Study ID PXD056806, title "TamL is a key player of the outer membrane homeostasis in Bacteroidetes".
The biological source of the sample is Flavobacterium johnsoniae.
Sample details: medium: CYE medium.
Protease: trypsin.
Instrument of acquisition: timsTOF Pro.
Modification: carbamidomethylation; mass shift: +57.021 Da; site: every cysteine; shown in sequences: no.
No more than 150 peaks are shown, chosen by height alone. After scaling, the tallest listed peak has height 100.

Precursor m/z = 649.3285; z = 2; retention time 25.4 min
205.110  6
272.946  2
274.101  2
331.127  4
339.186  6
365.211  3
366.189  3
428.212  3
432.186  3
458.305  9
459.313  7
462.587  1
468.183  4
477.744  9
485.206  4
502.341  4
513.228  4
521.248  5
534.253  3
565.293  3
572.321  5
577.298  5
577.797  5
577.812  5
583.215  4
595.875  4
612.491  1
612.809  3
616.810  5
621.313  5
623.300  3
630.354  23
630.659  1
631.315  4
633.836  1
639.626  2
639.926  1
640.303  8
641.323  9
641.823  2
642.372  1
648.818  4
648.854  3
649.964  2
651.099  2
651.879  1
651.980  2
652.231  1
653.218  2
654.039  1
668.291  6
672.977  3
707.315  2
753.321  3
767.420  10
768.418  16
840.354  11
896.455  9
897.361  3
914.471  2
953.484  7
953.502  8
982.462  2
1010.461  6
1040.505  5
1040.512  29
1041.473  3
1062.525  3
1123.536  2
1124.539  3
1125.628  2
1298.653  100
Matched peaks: y4 at 458.305; y6 +GD at 630.354; y7 +H at 767.420; y8 +E at 896.455; y9 +G at 953.484; y10 +S at 1040.512; y11++ +L at 577.298; b7 at 668.291; b9 +GD at 840.354; b10 +G at 897.361; b11 +I at 1010.461; b12 +L at 1123.536; b6-H2O at 513.228; b8-H2O at 707.315; a7 at 640.303; a11 at 982.462; int(SGE) at 274.101; y11++ iso1 at 577.797
Peptide call: GSLSGEHGDGILR
P(correct): 0.99
Mods: none
Molecular formula: C53H88N18O20
Calculated mass: 1296.6422 Da
Error: +0.2 ppm
Order taken from the database: G1-S2, G8-D9